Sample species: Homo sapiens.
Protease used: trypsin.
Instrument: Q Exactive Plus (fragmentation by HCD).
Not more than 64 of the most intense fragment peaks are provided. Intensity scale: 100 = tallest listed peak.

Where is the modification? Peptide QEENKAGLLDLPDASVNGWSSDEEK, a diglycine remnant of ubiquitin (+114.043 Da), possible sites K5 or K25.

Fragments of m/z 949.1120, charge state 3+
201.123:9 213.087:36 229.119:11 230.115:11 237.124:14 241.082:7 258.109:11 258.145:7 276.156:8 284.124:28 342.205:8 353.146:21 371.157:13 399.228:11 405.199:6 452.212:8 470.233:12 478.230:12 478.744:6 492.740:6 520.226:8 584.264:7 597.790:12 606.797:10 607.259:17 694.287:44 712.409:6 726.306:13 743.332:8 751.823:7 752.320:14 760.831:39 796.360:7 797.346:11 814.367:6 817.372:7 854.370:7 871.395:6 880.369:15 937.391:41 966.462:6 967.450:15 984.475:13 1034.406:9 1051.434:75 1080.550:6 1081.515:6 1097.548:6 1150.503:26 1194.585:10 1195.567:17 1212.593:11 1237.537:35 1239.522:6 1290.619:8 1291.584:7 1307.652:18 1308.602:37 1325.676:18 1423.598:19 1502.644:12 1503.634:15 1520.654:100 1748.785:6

It is on K5, making the peptide QEENK(gg)AGLLDLPDASVNGWSSDEEK. A fit to y6 at 694.287, y8 at 937.391 and y14 at 1520.654 is obtained with K5 and not with K25.

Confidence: 99%
Peaks accounted for:
ion	m/z
internal LD-CO	201.123
internal PD	213.087
internal LD	229.119
a2	230.115
b2-NH3	241.082
b2	258.109
y2-H2O	258.145
y2	276.156
internal PDA	284.124
internal LLD	342.205
internal PDAS	371.157
y3	405.199
b8 2+	492.740
y4	520.226
internal PDASVN	584.264
b10-H2O 2+	597.790
b10 2+	606.797
y5	607.259
y6	694.287
b5-NH3	726.306
b5	743.332
y14-H2O 2+	751.823
y14-NH3 2+	752.320
y14 2+	760.831
b6-H2O	796.360
b6-NH3	797.346
b6	814.367
y15 2+	817.372
b7-NH3	854.370
b7	871.395
y7	880.369
y8	937.391
b8-H2O	966.462
b8-NH3	967.450
b8	984.475
y9-NH3	1034.406
y9	1051.434
y10	1150.503
b10-H2O	1194.585
b10-NH3	1195.567
b10	1212.593
y11	1237.537
b11-H2O	1307.652
b11	1325.676
y13	1423.598
y14-H2O	1502.644
y14-NH3	1503.634
y14	1520.654